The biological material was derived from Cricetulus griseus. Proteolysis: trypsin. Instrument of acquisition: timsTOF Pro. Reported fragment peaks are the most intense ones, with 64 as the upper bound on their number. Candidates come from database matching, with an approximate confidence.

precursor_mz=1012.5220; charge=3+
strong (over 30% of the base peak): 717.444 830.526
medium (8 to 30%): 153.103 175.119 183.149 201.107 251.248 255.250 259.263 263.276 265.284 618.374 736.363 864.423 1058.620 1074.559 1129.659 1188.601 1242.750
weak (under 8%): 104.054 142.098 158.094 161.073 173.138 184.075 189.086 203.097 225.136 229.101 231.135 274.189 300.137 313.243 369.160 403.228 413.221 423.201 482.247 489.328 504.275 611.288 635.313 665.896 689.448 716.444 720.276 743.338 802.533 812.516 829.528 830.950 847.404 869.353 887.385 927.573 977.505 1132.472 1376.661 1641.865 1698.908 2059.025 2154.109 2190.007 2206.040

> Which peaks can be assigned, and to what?
175.119 [y1]; 274.189 [y2]; 403.228 [y3]; 504.275 [y4]; 635.313 [y5]; 736.363 [y6]; 864.423 [y7]; 977.505 [y8]; 1074.559 [y9]; 1188.601 [y10]; 1376.661 [y12]; 2206.040 [y20]; 489.328 [b2]; 618.374 [b3]; 717.444 [b4]; 830.526 [b5]; 927.573 [b6]; 1058.620 [b7]; 1129.659 [b8]; 1242.750 [b9]; 2059.025 [b17]; 158.094 [y1-17]; 847.404 [y7-17]; 812.516 [b5-18]; 1641.865 [b13-18]; 1698.908 [b14-18]; 2154.109 [b18-18]; 689.448 [a4]; 802.533 [a5]; 201.107 [internal PM-28]; 229.101 [internal PM]; 300.137 [internal PMA]; 413.221 [internal IPMA]; 104.054 [Imm-M]

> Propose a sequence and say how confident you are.
(tmtpro)-ALEVIPMALSENSGMNPIQTMTEVR
Match confidence: 0.99

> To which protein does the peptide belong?
T-complex protein 1 subunit epsilon (Cct5, G3H7K5), residues 454 to 478.

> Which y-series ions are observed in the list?
y1, y2, y3, y4, y5, y6, y7, y8, y9, y10, y12 and y20.

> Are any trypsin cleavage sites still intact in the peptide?
There are none.